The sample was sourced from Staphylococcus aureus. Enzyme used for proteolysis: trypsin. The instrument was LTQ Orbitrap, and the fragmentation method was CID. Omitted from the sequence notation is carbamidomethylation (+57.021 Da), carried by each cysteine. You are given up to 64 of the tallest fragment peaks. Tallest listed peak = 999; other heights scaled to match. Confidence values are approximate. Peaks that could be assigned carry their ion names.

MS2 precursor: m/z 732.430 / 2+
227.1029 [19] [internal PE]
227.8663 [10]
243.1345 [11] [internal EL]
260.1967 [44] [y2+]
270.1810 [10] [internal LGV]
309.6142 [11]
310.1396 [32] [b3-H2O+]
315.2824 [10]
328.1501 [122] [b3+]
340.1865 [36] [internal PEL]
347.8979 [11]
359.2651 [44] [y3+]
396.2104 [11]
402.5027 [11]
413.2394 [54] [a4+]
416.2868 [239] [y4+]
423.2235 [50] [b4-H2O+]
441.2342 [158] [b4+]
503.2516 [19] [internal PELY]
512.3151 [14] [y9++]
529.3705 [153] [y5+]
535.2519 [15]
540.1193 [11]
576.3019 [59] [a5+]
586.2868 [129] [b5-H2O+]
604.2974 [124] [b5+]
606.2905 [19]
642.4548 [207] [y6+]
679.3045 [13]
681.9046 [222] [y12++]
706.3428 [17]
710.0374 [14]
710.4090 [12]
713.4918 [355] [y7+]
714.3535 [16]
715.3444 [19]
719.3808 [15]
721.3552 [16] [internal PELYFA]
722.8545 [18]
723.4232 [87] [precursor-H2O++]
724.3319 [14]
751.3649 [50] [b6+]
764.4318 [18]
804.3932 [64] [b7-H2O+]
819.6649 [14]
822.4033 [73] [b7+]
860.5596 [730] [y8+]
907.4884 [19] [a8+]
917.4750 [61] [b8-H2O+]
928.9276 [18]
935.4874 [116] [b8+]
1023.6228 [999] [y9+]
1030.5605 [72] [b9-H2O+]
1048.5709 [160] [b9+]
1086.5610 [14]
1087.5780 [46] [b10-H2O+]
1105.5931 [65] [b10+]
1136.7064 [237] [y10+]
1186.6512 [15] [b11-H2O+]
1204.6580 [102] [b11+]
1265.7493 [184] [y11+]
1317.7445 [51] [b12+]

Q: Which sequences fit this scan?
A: TPELYFALLGVLK (prob. 99%)

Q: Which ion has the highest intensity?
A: The peak at m/z 1023.6228 is assigned to y9+, which represents the last 9 residues (YFALLGVLK), charge 1+.

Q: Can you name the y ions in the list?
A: y2, y3, y4, y5, y6, y7, y8, y9, y10, y11 and y12.